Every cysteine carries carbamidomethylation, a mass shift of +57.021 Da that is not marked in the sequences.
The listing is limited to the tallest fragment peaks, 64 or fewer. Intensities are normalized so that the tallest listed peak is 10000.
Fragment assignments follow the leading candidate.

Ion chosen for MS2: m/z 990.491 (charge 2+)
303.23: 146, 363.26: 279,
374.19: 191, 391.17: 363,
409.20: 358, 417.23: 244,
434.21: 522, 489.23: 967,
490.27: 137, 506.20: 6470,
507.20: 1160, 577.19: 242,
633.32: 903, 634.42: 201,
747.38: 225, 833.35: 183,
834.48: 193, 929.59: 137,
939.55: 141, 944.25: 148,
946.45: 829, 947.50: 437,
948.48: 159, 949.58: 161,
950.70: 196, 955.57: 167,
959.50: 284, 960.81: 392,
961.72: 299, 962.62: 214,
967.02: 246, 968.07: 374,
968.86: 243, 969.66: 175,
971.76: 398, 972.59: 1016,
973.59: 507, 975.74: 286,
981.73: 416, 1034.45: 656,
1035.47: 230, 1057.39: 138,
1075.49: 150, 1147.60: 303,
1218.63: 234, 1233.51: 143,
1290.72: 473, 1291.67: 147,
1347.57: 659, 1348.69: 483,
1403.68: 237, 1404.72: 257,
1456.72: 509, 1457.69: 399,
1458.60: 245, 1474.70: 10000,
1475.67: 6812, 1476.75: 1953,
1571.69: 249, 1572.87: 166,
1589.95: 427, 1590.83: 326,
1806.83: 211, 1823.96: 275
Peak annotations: 633.32 [y6], 833.35 [y8 +AE], 946.45 [y9 +L], 1290.72 [y13], 1403.68 [y14 +I], 1474.70 [y15 +A], 1823.96 [y18 +YAN[+0.9840]], 391.17 [b3 +RYA], 506.20 [b4 +N[+0.9840]], 577.19 [b5 +A], 747.38 [b7 +IG], 1034.45 [b10 +SAE], 1147.60 [b11 +L], 1218.63 [b12 +A], 1347.57 [b13 +E], 1456.72 [y15-H2O], 1571.69 [y16-H2O], 1806.83 [y18-NH3], 374.19 [b3-NH3], 489.23 [b4-NH3], 363.26 [a3], 490.27 [b4-NH3 iso1], 507.20 [b4 iso1], 634.42 [y6 iso1], 947.50 [y9 iso1], 1035.47 [b10 iso1], 1291.67 [y13 iso1], 1348.69 [b13 iso1], 1404.72 [y14 iso1], 1475.67 [y15 iso1], 1572.87 [y16-H2O iso1]
Candidates, best first: {"RYAN[+0.9840]AIGSAELAESSVQGR": "near certain"}
Bonds covered: 10 of 18
Taxon: Mycobacterium tuberculosis

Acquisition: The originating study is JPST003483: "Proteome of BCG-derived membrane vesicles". The sample was sourced from Mycobacterium tuberculosis variant bovis BCG. Experimental condition: strain: BCG; material: membrane vesicles; extract: SDS-PAGE in-gel tryptic digest. Digestion of the proteins employed trypsin. The experiment used LTQ Orbitrap Velos Pro as its mass spectrometer. MS2 resolution: low (0.5 m/z tolerance).